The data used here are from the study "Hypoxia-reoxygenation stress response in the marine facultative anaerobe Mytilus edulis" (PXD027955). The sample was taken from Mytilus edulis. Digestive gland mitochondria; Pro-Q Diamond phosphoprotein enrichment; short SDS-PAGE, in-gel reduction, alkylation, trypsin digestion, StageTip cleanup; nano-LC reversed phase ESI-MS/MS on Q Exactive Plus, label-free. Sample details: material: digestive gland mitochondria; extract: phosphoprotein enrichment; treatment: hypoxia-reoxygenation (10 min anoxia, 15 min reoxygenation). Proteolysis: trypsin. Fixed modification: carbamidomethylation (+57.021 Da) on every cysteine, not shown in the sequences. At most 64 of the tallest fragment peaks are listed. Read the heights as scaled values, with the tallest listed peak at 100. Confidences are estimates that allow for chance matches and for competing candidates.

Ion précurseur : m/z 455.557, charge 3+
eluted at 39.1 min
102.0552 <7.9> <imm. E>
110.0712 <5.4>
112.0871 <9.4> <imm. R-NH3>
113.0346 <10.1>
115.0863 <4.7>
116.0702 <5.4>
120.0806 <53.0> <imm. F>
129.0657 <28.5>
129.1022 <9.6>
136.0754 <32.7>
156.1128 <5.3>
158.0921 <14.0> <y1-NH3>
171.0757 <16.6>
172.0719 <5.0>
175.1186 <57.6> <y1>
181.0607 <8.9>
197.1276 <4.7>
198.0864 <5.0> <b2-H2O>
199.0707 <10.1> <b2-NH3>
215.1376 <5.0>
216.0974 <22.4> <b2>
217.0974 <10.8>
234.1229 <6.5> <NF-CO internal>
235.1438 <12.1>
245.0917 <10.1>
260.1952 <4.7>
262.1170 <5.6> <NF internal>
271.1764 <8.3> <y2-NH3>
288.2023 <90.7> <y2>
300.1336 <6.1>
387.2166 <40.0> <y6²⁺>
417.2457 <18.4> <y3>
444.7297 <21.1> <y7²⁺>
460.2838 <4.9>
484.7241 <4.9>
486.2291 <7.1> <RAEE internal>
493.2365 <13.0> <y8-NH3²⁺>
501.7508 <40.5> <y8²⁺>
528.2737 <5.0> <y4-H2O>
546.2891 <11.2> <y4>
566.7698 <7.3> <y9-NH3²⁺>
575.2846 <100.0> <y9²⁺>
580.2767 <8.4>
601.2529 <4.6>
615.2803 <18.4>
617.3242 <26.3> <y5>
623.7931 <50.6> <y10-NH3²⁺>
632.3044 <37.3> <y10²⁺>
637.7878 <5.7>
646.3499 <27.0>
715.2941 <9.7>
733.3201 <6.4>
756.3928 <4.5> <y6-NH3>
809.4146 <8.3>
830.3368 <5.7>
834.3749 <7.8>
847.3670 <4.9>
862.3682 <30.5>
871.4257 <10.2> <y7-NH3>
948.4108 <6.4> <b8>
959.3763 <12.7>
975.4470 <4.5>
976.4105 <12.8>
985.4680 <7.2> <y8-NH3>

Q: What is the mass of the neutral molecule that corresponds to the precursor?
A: Evaluating 3 × (m/z − 1.00728) gives 1363.649 Da.

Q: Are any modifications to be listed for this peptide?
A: Nope.

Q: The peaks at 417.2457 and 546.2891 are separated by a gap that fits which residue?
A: Measured gap 129.0434 versus residue mass 129.0426: a match to glutamate (E).

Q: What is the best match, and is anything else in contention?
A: TNFNDRAEEIR
Confidence: secure